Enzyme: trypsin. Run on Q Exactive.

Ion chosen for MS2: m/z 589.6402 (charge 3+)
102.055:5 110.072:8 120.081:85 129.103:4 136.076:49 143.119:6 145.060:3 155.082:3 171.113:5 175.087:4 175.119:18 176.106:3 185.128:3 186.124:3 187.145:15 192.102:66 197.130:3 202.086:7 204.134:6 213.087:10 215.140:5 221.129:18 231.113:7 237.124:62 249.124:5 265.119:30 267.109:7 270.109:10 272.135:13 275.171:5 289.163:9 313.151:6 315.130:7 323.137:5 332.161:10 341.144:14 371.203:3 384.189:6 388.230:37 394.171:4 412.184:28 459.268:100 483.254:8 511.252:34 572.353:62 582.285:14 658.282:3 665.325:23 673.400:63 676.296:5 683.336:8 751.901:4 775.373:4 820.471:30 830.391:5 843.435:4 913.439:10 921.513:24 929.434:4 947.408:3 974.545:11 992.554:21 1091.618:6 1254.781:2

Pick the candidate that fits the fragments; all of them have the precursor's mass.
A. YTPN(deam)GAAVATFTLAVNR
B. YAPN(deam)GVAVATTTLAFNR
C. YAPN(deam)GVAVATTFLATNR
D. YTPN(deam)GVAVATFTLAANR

Final answer: A, YTPN(deam)GAAVATFTLAVNR.

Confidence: 95%
What each peak is: y_4 at 459.27 | immonium F at 120.08 | y_6 at 673.40 | a_2 at 237.12 | y_5 at 572.35 | immonium Y at 136.08 | y_3 at 388.23 | internal-PN(deam)GAAV at 511.25 | b_2 at 265.12 | y_7 at 820.47 | internal-PN(deam)GAA at 412.18 | y_8 at 921.51 | y_9 at 992.55 | y_1 at 175.12 | internal-TF-CO at 221.13 | internal-TL-CO at 187.15 | internal-PN(deam)GA at 341.14 | y_2-NH3 at 272.14 | y_9-H2O at 974.55 | internal-PN(deam) at 213.09 | internal-PN(deam)G at 270.11 | y_2 at 289.16 | internal-N(deam)GAA at 315.13 | internal-TF-H2O at 231.11 | y_10 at 1091.62 | internal-AV-CO at 143.12 | internal-TL at 215.14 | b_7 at 676.30 | internal-TF at 249.12 | internal-AV at 171.11 | y_15++ at 751.90 | b_10-H2O at 929.43 | internal-LA at 185.13 | b_7-H2O at 658.28 | internal-TL-H2O at 197.13 | y_3-NH3 at 371.20